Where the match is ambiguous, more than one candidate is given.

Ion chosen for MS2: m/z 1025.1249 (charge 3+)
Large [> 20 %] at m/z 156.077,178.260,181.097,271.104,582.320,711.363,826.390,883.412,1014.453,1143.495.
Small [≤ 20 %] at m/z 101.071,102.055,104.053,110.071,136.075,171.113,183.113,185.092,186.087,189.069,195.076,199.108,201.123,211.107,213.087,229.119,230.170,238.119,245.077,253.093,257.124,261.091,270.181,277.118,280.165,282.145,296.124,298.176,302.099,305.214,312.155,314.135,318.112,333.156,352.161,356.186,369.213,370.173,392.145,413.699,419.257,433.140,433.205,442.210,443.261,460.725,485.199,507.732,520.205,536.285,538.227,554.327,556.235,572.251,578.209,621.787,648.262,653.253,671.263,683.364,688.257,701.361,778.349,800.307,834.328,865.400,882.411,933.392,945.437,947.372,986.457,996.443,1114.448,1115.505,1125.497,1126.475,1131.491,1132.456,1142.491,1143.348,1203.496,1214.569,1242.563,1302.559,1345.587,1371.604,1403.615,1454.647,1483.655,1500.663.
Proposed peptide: [TMTpro]-NYEDGMEVETTPTVAGQFEDADVDH (prob. 0.99)
Modifications: a TMTpro tag on the N-terminus; Formula: C124[13C]7H194N30[15N]2O51S; Monoisotopic mass: 3072.3467 Da; Error: +2.0 ppm; Share of listed intensity explained: 78%; Cleavages seen: 22 of 24; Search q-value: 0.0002; Taxon: Mus musculus
Fragment assignments:
- 156.077: y1
- 271.104: y2
- 370.173: y3
- 485.199: y4
- 556.235: y5
- 671.263: y6
- 800.307: y7
- 947.372: y8
- 1132.456: y10
- 1203.496: y11
- 1302.559: y12
- 1403.615: y13
- 1500.663: y14
- 419.257: b1
- 582.320: b2
- 711.363: b3
- 826.390: b4
- 883.412: b5
- 1014.453: b6
- 1143.495: b7
- 1242.563: b8
- 1371.604: b9
- 253.093: y2-H2O
- 352.161: y3-H2O
- 653.253: y6-H2O
- 1114.448: y10-H2O
- 865.400: b5-H2O
- 996.443: b6-H2O
- 1126.475: b7-NH3
- 1454.647: b10-H2O
- 554.327: a2
- 683.364: a3
- 986.457: a6
- 1115.505: a7
- 1214.569: a8
- 171.113: internal-VA
- 181.097: internal-TP-H2O
- 183.113: internal-TV-H2O
- 186.087: internal-GQ
- 189.069: internal-GM
- 199.108: internal-TP
- 201.123: internal-TV
- 211.107: internal-EV-H2O
- 229.119: internal-EV
- 245.077: internal-ED
- 257.124: internal-AGQ
- 261.091: internal-ME
- 277.118: internal-FE
- 280.165: internal-PTV-H2O
- 298.176: internal-PTV
- 302.099: internal-EDG
- 318.112: internal-GME
- 333.156: internal-GQF
- 369.213: internal-PTVA
- 392.145: internal-FED
- 433.140: internal-EDGM
- 520.205: internal-QFED
- 101.071: imm Q
- 102.055: imm E
- 104.053: imm M
- 110.071: imm H
- 136.075: imm Y
- 305.214: whole tag

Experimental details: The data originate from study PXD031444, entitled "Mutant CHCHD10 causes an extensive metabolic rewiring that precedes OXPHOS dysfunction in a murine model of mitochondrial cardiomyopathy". Taxonomy: Mus musculus. Experimental condition: material: heart. Proteins were digested with trypsin. Fragment spectra were generated by HCD and measured on Orbitrap Fusion Lumos.